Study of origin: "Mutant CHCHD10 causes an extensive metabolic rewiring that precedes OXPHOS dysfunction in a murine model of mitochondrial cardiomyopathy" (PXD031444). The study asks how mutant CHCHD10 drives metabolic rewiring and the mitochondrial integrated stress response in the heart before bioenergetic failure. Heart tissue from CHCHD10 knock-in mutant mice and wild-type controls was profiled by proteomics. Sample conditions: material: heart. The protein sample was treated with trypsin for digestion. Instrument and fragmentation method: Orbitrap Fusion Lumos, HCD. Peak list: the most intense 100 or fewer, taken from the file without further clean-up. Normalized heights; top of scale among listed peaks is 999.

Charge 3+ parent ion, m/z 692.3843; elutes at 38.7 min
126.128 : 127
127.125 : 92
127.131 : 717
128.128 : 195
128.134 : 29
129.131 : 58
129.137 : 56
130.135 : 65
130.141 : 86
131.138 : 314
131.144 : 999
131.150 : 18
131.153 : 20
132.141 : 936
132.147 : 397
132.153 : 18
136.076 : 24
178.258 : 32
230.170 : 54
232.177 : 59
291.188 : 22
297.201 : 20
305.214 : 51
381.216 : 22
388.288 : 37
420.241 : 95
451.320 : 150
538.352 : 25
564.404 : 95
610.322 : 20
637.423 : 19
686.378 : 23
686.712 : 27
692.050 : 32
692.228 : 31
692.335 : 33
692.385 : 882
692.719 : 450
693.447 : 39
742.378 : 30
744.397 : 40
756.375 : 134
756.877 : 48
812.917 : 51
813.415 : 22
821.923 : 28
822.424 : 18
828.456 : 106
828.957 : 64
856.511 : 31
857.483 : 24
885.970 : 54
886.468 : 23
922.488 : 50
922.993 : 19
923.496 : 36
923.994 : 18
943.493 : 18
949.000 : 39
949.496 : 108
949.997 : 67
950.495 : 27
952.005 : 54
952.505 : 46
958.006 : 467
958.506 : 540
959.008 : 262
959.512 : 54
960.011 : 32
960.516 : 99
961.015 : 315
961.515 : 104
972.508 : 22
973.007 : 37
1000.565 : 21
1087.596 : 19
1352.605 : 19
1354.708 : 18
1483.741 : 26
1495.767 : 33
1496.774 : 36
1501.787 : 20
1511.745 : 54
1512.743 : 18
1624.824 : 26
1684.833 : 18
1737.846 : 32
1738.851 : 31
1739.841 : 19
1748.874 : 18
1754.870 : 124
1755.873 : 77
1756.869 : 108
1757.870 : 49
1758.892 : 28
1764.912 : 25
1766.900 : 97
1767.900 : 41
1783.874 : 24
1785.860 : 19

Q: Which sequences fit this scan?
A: {"(+304.21)-DANRLNSGSYELK(+304.21)": "almost certain"}

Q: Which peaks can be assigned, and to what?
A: 126.13 reporter ion, 127.13 reporter ion, 127.13 reporter ion, 128.13 reporter ion, 128.13 reporter ion, 129.13 reporter ion, 129.14 reporter ion, 130.14 reporter ion, 130.14 reporter ion, 131.14 reporter ion, 131.14 reporter ion, 131.15 reporter ion, 132.14 reporter ion, 132.15 reporter ion, 132.15 reporter ion, 136.08 immonium Y, 305.21 cleaved tag, 381.22 b4(2+), 420.24 b1, 451.32 y1, 564.40 y2, 610.32 b9(2+), 686.38 precursor-H2O(3+), 686.71 precursor-H2O(3+) 13C, 692.39 precursor(3+), 692.72 precursor(3+) 13C, 744.40 b4-NH3, 756.38 b11(2+), 756.88 b11(2+) 13C, 812.92 b12(2+), 813.42 b12(2+) 13C, 828.46 y12(2+), 828.96 y12(2+) 13C, 856.51 y4, 857.48 b5-NH3, 1000.57 y6, 1087.60 y7, 1483.74 a11, 1511.75 b11, 1512.74 b11 13C, 1624.82 b12

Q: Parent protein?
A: Titin (Ttn, A2ASS6), residues 28723 to 28735.

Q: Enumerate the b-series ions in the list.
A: b1, b4, b9, b11 and b12.

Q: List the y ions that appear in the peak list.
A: y1, y2, y4, y6, y7 and y12.

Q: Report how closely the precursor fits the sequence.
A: The computed m/z is 692.3841; the error is therefore +0.3 ppm.